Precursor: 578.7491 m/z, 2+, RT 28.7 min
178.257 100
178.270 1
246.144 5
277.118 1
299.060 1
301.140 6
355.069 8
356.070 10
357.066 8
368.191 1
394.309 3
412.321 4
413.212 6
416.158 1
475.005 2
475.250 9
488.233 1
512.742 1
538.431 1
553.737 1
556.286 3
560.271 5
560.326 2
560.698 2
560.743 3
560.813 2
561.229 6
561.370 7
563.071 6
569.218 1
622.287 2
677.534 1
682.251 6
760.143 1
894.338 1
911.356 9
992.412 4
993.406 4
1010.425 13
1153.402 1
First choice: FESGNM[+15.9949]TQVQ 0.99
Formula: C47H73N13O19S
Calculated monoisotopic mass: 1155.4866 Da
Precursor mass error: -2.6 ppm
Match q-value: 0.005
Protein match: Calponin-2 (CNN2, Q99439)
Species: Homo sapiens
Measured neutral mass: 1155.484 Da
Identified fragments:
- y2, 246.14
- b2, 277.12
- y4, 475.25
- y5, 622.29
- b6, 682.25
- b8-NH3, 894.34
- b8, 911.36
- b9-H2O, 992.41
- b9-NH3, 993.41
- b9, 1010.43

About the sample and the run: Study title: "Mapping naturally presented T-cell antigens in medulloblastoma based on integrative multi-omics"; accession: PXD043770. The sample is from Homo sapiens. Experimental condition: material: brain tumor tissue; clinical group: medulloblastoma; extract: HLA class I immunoprecipitation (W6/32). Peptides analyzed as is, no protease digest. MS2 spectra: CID, acquired on Orbitrap Fusion Lumos.